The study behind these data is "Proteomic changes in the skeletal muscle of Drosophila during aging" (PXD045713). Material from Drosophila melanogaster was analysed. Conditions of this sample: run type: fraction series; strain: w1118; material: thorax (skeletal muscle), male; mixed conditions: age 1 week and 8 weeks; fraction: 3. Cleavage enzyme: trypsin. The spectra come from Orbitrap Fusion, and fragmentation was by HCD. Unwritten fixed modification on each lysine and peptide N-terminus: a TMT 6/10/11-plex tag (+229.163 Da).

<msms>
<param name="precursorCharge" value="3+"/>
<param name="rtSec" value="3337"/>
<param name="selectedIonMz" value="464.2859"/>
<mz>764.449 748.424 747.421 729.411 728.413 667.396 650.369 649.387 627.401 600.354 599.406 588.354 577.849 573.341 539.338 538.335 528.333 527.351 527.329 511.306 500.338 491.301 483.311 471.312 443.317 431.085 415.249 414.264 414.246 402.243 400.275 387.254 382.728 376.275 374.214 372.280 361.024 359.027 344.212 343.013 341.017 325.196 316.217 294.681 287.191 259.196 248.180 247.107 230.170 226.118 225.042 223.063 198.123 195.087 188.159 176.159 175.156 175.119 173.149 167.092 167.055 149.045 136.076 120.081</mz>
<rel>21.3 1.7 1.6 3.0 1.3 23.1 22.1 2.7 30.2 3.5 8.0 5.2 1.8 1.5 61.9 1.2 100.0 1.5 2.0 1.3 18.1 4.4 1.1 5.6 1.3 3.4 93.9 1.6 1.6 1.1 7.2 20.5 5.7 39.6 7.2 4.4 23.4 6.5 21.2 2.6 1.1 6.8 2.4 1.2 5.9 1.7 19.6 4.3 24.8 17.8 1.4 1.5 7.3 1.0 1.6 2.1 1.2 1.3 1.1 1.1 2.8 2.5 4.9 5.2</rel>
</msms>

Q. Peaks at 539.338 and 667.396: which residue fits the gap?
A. For a gap of 128.058, the match is glutamine (Q), with residue mass 128.059.

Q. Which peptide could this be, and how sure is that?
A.
  NALVPQYK, firm, 99%

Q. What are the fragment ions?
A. y1 (376.275); y2 (539.338); y3 (667.396); y4 (764.449); y4++ (382.728); b1 (344.212); b2 (415.249); b3 (528.333); b4 (627.401); y3-H2O (649.387); y3-NH3 (650.369); y4-NH3 (747.421); y4-NH3++ (374.214); b3-NH3 (511.306); a1 (316.217); a2 (387.254); a3 (500.338); a4 (599.406); internal PQ-CO (198.123); internal PQ (226.118); Y immonium (136.076); intact tag (230.170)

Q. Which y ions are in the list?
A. y1, y2, y3 and y4.

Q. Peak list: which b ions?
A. b1, b2, b3 and b4.